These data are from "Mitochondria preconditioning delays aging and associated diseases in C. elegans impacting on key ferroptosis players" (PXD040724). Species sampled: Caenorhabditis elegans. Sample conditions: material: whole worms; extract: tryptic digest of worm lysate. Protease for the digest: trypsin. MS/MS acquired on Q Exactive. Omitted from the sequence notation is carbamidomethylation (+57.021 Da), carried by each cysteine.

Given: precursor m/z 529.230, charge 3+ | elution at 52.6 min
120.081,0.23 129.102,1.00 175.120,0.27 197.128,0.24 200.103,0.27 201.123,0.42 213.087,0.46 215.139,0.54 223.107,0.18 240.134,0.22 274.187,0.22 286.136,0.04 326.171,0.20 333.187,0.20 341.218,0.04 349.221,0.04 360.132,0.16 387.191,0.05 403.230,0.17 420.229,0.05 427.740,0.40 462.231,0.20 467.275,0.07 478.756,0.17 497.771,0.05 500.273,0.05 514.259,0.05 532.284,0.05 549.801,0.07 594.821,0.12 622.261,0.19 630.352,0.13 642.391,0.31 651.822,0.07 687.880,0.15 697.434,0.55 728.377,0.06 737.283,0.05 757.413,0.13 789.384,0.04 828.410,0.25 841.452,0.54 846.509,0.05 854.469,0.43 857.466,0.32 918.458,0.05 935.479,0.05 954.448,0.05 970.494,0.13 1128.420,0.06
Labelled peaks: 175.120 -> y1 | 333.187 -> y3 | 462.231 -> y4 | 622.261 -> y5 | 737.283 -> y6 | 1128.420 -> y9 | 223.107 -> y4-NH3^2+ | 201.123 -> a2 | 120.081 -> immonium F
First choice: DLTKEDFDCEASR - 99%
Molecular formula: C64H100N18O27S | Calculated monoisotopic mass: 1584.6726 Da | Organism: Caenorhabditis elegans | Residues the ladder does not order: D1-K4, E5-F7, A11-S12